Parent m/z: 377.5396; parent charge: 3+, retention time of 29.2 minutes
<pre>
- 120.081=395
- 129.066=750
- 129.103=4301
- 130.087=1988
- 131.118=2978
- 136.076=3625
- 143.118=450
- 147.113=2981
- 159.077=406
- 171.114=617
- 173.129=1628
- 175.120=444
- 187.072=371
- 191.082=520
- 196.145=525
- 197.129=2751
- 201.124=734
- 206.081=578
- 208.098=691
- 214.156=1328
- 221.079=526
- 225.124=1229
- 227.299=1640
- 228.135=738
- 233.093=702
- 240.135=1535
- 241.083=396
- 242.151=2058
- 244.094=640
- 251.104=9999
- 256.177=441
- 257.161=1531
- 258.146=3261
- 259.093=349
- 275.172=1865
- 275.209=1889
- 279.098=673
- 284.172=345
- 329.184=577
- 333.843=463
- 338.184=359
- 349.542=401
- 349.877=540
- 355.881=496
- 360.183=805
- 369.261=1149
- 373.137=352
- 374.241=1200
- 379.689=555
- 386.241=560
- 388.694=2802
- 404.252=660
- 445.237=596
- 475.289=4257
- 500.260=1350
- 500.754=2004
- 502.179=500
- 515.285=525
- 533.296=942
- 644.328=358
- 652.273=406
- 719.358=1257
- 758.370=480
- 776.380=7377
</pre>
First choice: LQIGGEEEKK
Certainty: near certain, 99%
Other possibilities: none close
Modifications: none; Precursor error: -0.8 ppm; Intensity explained: 46%; Cleavages seen: 7 of 9; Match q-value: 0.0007; Stretches of unproven order: L1-Q2, G5-E6
Explained peaks: {"147.113": "y1+ +K", "275.209": "y2+ +K", "404.252": "y3+ +E", "533.296": "y4+ +E", "719.358": "y6+ +GE", "360.183": "y6++", "776.380": "y7+ +G", "388.694": "y7++", "445.237": "y8++ +I", "242.151": "b2+ +LQ", "129.103": "y1-H2O+", "130.087": "y1-NH3+", "386.241": "y3-H2O+", "515.285": "y4-H2O+", "258.146": "y4-H2O++", "644.328": "y5-H2O+", "758.370": "y7-H2O+", "379.689": "y7-H2O++", "500.260": "y9-H2O++", "500.754": "y9-NH3++", "225.124": "b2-NH3+", "214.156": "a2+", "228.135": "internal IGG", "244.094": "internal GGE", "373.137": "internal GGEE"}

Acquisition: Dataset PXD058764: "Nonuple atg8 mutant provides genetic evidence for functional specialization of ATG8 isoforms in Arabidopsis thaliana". Species sampled: Arabidopsis thaliana. Sample details: strain: Col-0; material: seedlings, 7-day-old; extract: streptavidin pull-down of biotinylated proteins, on-bead trypsin digest. The protease used was trypsin. Precursors were fragmented using HCD; instrument: Orbitrap Exploris 480.